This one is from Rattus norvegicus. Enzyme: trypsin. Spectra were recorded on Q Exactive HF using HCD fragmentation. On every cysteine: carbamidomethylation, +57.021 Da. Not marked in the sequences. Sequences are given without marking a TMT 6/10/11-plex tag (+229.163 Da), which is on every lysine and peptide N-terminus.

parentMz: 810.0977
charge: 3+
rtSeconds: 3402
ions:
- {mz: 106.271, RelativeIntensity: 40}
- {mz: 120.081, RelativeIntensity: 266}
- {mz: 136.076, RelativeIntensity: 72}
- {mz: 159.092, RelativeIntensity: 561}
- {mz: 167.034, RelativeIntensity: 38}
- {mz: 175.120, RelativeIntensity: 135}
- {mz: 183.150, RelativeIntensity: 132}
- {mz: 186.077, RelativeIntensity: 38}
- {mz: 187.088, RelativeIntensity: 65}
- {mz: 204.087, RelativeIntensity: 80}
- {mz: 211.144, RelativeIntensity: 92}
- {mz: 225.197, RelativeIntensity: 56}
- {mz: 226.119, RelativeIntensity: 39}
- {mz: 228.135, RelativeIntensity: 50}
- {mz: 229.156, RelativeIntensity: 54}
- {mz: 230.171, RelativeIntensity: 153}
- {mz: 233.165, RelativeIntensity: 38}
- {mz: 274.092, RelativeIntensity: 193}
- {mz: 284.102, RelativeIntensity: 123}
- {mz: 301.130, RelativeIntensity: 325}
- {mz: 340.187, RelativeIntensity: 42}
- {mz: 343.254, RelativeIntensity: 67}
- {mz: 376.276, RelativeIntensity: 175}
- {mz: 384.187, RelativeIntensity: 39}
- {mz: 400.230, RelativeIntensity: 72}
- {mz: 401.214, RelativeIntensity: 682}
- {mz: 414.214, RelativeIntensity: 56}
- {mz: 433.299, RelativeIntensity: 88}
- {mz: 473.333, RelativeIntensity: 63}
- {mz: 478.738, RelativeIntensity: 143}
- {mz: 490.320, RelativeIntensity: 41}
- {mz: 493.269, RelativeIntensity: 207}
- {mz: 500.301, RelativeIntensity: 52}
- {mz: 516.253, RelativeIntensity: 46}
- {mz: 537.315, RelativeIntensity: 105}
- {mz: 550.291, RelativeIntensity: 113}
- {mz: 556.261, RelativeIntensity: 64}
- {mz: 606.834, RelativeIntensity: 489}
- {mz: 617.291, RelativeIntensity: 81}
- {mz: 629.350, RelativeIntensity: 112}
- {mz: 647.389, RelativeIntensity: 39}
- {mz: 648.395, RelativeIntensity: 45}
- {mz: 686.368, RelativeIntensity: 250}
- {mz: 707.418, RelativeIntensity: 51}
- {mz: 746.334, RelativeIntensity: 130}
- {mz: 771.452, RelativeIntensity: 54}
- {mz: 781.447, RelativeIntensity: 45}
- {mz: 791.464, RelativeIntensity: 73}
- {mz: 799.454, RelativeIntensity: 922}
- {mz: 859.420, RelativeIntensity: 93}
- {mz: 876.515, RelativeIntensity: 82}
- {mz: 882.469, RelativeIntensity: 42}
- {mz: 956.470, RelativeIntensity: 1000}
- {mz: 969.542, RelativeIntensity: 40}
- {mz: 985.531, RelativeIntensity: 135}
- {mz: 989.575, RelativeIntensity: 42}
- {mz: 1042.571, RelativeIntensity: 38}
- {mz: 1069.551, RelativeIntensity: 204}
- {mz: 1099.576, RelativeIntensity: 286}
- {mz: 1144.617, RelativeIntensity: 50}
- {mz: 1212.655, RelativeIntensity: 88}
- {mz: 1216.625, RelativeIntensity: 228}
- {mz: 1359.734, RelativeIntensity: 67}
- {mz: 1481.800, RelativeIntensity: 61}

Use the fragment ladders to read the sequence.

Since the precursor at m/z 810.0977 has charge 3+, its neutral mass is 2427.271 Da.

Series: y; read from: C-terminus; start: water plus a proton (19.018):
y1 175.120: +156.102 = R
y3 401.214: +226.094 = maybe E + P; order not shown
y5 617.291: +216.077 = maybe D + T, or E + S; order not shown
y6 746.334: +129.043 = E
y7 859.420: +113.086 = L/I
y8 956.470: +97.050 = P
y9 1069.551: +113.081 = L/I
y10 1216.625: +147.074 = F
From the last y ion to the whole peptide (MH+): 1211.65 = a gap (residues unknown)

b ladder as read from the N-terminus, with a proton (1.007) as the base:
b(n) 500.301: +499.294 = maybe N + R, after taking off the terminal +229.16; order not shown
b(n) 629.350: +129.049 = E
b(n) 686.368: +57.018 = G
b(n) 799.454: +113.086 = L/I
b(n) 985.531: +186.077 = W
b(n) 1099.576: +114.045 = N
b(n) 1212.655: +113.079 = L/I
b(n) 1359.734: +147.079 = F

Reading, N- to C-terminus: {499.294}EGLWNLFLPLE{216.077}{226.094}R (unresolved stretches are given as masses). Mass does not tell L from I, so L stands for either.

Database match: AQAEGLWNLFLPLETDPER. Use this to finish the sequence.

The gap of 499.294 is [TMT6plex]-AQA, calculated 499.296.
The gap of 216.077 is TD, calculated 216.075.
The gap of 226.094 is PE, calculated 226.095.
Whole peptide: calculated 2427.264 Da, measured 2427.271.

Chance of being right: 0.99
Annotation: 956.470 [y8] | 799.454 [b6] | 401.214 [y3] | 159.092 [Imm-W] | 301.130 [internal-WN] | 1099.576 [b8] | 120.081 [Imm-F] | 686.368 [b5] | 1216.625 [y10] | 1069.551 [y9] | 230.171 [intact tag] | 478.738 [y8²⁺] | 985.531 [b7] | 175.120 [y1] | 183.150 [internal-LP-CO] | 746.334 [y6] | 629.350 [b4] | 859.420 [y7] | 211.144 [internal-LP] | 1212.655 [b9] | 617.291 [y5] | 1359.734 [b10] | 556.261 [internal-PLETD] | 414.214 [internal-LWN] | 500.301 [b3] | 228.135 [internal-NL] | 781.447 [b6-H2O] | 340.187 [internal-PLE] | 384.187 [y3-NH3]